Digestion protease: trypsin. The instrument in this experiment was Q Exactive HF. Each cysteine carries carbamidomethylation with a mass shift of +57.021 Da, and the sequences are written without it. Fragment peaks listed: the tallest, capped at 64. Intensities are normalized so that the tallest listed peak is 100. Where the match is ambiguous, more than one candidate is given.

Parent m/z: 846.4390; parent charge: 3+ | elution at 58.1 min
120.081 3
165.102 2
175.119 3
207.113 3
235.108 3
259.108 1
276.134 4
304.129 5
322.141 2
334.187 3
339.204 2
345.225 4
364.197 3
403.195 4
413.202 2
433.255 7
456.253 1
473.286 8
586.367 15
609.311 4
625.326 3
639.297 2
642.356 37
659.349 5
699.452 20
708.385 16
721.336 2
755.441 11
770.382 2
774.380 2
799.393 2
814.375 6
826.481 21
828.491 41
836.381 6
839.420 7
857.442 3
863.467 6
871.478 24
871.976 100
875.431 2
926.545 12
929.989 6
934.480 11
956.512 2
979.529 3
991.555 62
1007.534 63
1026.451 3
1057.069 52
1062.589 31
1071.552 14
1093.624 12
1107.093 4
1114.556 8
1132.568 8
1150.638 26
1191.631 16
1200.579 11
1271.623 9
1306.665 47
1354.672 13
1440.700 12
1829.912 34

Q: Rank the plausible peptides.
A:
  FQPVHVPEPTVDEAYEILQGLR [very high, 99%]

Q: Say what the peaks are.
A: 120.081 [F immonium], 175.119 [y1+], 259.108 [b2-NH3+], 276.134 [b2+], 334.187 [internal PVH], 345.225 [y3+], 413.202 [internal PTVD], 433.255 [internal PVHV], 456.253 [y4-NH3+], 473.286 [y4+], 586.367 [y5+], 609.311 [b5+], 639.297 [internal PEPTVD], 659.349 [internal PVHVPE], 699.452 [y6+], 708.385 [b6+], 828.491 [y7+], 934.480 [b8+], 991.555 [y8+], 1062.589 [y9+], 1114.556 [b10-H2O+], 1132.568 [b10+], 1191.631 [y10+], 1306.665 [y11+], 1829.912 [y16+]

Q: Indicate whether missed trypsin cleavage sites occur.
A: No missed cleavages.

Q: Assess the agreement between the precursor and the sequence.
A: Calculated m/z: 846.4393; error: -0.4 ppm.

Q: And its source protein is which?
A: Clp R domain-containing protein (PPAR00522_LOCUS14104, A0A7S0V3A7, Polytomella parva), residues 370 to 391.